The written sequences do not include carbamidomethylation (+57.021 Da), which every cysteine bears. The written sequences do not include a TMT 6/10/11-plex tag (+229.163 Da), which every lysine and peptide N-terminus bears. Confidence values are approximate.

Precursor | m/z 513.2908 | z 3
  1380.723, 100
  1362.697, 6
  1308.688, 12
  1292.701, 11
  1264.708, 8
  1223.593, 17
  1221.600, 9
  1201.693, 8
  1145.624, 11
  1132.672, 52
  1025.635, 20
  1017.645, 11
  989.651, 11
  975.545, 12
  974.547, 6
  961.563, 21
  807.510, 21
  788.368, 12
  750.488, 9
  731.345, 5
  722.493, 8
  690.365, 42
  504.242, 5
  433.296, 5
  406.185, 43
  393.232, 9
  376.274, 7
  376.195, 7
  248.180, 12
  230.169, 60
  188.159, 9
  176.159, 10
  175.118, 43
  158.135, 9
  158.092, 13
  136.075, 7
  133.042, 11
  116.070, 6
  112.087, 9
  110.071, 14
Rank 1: YKGPIDCAR (99%)
Formula: C62[13C]8H114N16[15N]2O18S; Cleavages seen: 7 of 8; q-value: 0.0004; Protein match: Mitochondrial carnitine/acylcarnitine carrier protein (NEMVEDRAFT_v1g242628, A7S3K4); Residues: 166-174; Species: Nematostella vectensis; Precursor neutral mass: 1536.851 Da
Annotated peaks: 112.087: imm R-NH3, 133.042: imm C(cam), 136.075: imm Y, 158.092: y1-NH3, 175.118: y1, 230.169: whole tag, 393.232: b1, 406.185: y3, 722.493: a2, 731.345: y6, 750.488: b2, 788.368: y7, 807.510: b3, 989.651: a5, 1017.645: b5, 1132.672: b6, 1145.624: y8, 1264.708: a7, 1292.701: b7

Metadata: Organism: Nematostella vectensis. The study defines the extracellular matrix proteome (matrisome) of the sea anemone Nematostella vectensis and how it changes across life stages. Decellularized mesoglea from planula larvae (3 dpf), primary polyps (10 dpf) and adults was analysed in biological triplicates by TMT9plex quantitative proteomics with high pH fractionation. Sample details: material: decellularized mesoglea (extracellular matrix). Digestion enzyme: trypsin. The experiment used Q Exactive as its mass spectrometer.